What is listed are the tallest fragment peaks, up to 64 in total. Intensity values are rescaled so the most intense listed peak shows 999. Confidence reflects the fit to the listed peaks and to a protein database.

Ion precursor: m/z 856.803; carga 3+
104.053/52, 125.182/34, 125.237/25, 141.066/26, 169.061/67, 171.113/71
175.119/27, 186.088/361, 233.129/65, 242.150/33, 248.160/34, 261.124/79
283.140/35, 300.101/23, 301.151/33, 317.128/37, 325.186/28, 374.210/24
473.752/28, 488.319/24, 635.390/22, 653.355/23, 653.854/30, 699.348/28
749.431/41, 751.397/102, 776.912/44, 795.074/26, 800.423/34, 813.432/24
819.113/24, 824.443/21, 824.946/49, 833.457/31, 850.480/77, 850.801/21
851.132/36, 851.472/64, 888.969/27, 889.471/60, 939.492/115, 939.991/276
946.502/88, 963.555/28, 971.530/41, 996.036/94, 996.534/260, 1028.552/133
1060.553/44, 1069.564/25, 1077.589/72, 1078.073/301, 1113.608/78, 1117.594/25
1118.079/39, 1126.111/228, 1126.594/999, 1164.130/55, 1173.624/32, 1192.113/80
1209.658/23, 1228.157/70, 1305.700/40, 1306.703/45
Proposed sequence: IGATAVNYLLHEILNPKENMVTK (prob. 0.99)
PTMs: none; Molecular formula: C115H190N30O34S; Backbone bonds with an ion: 13 of 22; Taxon: Cellulophaga lytica; Observed mass: 2567.387 Da; Order not shown by the fragments: Y8-L9, H11-I13, P16-V21, T22-K23
Peak assignments: [(248.160, "y2"), (946.502, "y8"), (473.752, "y8 2+"), (1060.553, "y9"), (1173.624, "y10"), (776.912, "y13 2+"), (833.457, "y14 2+"), (971.530, "y16 2+"), (1028.552, "y17 2+"), (1078.073, "y18 2+"), (1113.608, "y19 2+"), (1164.130, "y20 2+"), (1228.157, "y22 2+"), (171.113, "b2"), (242.150, "b3"), (824.443, "y14-H2O 2+"), (824.946, "y14-NH3 2+"), (1069.564, "y18-NH3 2+"), (325.186, "b4-H2O"), (851.472, "b16-H2O 2+"), (850.801, "precursor-H2O 3+"), (851.132, "precursor-NH3 3+"), (301.151, "int GATA"), (699.348, "int PKENMV"), (104.053, "imm M")]
Apparently also in the isolation window: ANMPYITERWPGGMLTNFVTIR, 3+, precursor 856.43. Ions: y1 175.119, b2 186.088, b3 317.128, y4 488.319, y5 635.390, y6 749.431, y7 850.480, y12 1305.700

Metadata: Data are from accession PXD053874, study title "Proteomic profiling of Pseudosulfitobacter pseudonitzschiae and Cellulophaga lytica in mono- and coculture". Organisms in this study: Cellulophaga lytica and Pseudosulfitobacter pseudonitzschiae. Sample conditions: material: cells from agar colonies; medium: RMAR agar (1.2% agar). The proteins were cleaved with trypsin. Tandem mass spectra were obtained on Orbitrap Exploris 480 by means of HCD fragmentation.